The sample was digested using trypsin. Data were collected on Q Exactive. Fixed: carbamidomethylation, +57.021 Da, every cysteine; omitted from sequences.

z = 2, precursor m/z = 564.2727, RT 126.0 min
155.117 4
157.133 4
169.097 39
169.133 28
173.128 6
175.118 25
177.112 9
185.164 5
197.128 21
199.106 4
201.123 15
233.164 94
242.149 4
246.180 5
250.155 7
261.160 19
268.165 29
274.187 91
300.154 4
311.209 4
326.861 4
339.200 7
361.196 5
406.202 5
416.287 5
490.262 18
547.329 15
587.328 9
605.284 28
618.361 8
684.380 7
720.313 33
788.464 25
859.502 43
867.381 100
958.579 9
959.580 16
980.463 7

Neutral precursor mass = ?
Computed: 1126.531 Da. Method: (m/z − 1.00728) × 2.

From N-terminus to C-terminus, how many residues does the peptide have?
It contains 9 residues.

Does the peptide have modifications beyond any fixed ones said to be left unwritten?
None.

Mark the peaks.
y1+ +R	175.118
y2+ +V	274.187
y4+ +TD	490.262
y5+ +D	605.284
y6+ +D	720.313
y7+ +F	867.381
y8+ +L	980.463
b2+ +FL	261.160
a2+	233.164

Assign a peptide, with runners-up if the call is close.
FLFDDTDVR
Estimated confidence: confident

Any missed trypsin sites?
No.

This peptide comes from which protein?
33 kDa chaperonin (hslO, Q9HTZ6), residues 10 to 18.

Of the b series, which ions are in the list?
b2.